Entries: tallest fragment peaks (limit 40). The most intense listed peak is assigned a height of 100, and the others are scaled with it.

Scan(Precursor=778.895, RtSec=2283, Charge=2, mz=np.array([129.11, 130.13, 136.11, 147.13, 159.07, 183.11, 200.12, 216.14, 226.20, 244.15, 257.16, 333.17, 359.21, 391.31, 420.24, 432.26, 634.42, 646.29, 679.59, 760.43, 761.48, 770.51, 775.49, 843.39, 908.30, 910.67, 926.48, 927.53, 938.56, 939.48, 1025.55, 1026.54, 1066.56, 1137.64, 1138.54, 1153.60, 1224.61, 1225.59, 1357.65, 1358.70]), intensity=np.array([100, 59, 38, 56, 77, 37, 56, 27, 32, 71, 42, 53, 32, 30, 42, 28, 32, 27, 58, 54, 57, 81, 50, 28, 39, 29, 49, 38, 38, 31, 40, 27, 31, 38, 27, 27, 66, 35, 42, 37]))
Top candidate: AQGFQVEYKDFPK (confidence 99%)
Molecular formula: C73H105N17O21
Theoretical neutral mass: 1555.7671 Da
Share of listed intensity explained: 47%
Backbone bonds with an ion: 10 of 12
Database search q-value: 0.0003
Protein's organism: Mus musculus
Neutral mass: 1555.775 Da
Residues whose order the peaks leave open: A1-Q2, K9-D10
Peak annotations: 147.13 y(1), 244.15 y(2), 391.31 y(3), 634.42 y(5), 926.48 y(7), 1025.55 y(8), 1153.60 y(9), 1357.65 y(11), 679.59 y(11)(2+), 200.12 b(2), 257.16 b(3), 760.43 b(7), 129.11 y(1)-H2O, 226.20 y(2)-H2O, 183.11 b(2)-NH3, 136.11 imm(Y), 1026.54 y(8) 13C, 1358.70 y(11) 13C

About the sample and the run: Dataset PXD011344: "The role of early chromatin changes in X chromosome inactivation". In terms of species, the sample is from Mus musculus. The sample: strain: TX1072 female embryonic stem cell line or derived clone; material: embryonic stem cell nuclear extract; extract: anti-FLAG immunoprecipitation, on-bead digest. Protease: trypsin. Spectra were recorded on Orbitrap Fusion using HCD fragmentation. Fragments were measured at unit resolution, so match them within 0.5 m/z.